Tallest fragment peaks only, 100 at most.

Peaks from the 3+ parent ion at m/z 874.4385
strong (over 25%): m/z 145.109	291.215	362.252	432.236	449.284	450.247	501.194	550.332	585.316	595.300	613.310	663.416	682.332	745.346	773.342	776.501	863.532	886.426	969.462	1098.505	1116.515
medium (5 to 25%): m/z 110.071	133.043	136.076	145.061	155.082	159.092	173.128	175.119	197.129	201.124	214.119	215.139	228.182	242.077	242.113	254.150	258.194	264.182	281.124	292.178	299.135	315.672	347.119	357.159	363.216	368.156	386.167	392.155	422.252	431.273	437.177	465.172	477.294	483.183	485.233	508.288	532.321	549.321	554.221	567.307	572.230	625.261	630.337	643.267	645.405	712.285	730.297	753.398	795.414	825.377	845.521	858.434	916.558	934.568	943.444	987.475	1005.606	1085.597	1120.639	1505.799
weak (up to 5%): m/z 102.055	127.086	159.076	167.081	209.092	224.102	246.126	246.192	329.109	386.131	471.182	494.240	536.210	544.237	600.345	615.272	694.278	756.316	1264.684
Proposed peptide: (+144.10)-FASYC(+57.02)LTEPGSGSDAASLLTSAK(+144.10) (0.99)
Modifications: an iTRAQ 4-plex tag on the N-terminus, carbamidomethylation on C5 and an iTRAQ 4-plex tag on K23 | Formula: C108[13C]6H181N27[15N]2O39S | Monoisotopic mass: 2620.2934 Da | Precursor mass error: +0.1 ppm | Explained intensity: 75% | Bond coverage: 19 of 22 | Protein match: Isobutyryl-CoA dehydrogenase, mitochondrial (Acad8, Q9D7B6) | Location: 153-175 | Residues whose order the peaks leave open: P9-S11, G12-S13
Assignments: {"291.215": "y_1+", "362.252": "y_2+", "449.284": "y_3+", "550.332": "y_4+", "663.416": "y_5+", "776.501": "y_6+", "863.532": "y_7+", "934.568": "y_8+", "1005.606": "y_9+", "1120.639": "y_10+", "1264.684": "y_12+", "1505.799": "y_15+", "753.398": "y_15++", "292.178": "b_1+", "363.216": "b_2+", "450.247": "b_3+", "613.310": "b_4+", "773.342": "b_5+", "886.426": "b_6+", "987.475": "b_7+", "1116.515": "b_8+", "431.273": "y_3-H2O+", "532.321": "y_4-H2O+", "645.405": "y_5-H2O+", "845.521": "y_7-H2O+", "916.558": "y_8-H2O+", "432.236": "b_3-H2O+", "595.300": "b_4-H2O+", "969.462": "b_7-H2O+", "1098.505": "b_8-H2O+", "264.182": "a_1+", "422.252": "a_3+", "585.316": "a_4+", "745.346": "a_5+", "858.434": "a_6+", "127.086": "internal PG-CO", "145.061": "internal GS", "155.082": "internal PG", "159.076": "internal AS", "173.128": "internal SL-CO", "197.129": "internal LT-H2O", "201.124": "internal SL", "215.139": "internal LT", "224.102": "internal PGS-H2O", "242.113": "internal PGS", "299.135": "internal PGSG", "347.119": "internal SGSD", "386.167": "internal PGSGS", "501.194": "internal PGSGSD", "102.055": "imm. E", "133.043": "imm. C(cam)", "136.076": "imm. Y", "145.109": "intact tag"}

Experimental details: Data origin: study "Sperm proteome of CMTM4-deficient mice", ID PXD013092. The sample is from Mus musculus. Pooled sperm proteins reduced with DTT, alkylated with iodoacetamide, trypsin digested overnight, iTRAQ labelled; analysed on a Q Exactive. Recorded for this sample: material: sperm; itraq mix: Cmtm4 knockout and wild type. enzyme=trypsin. MS instrument: Q Exactive.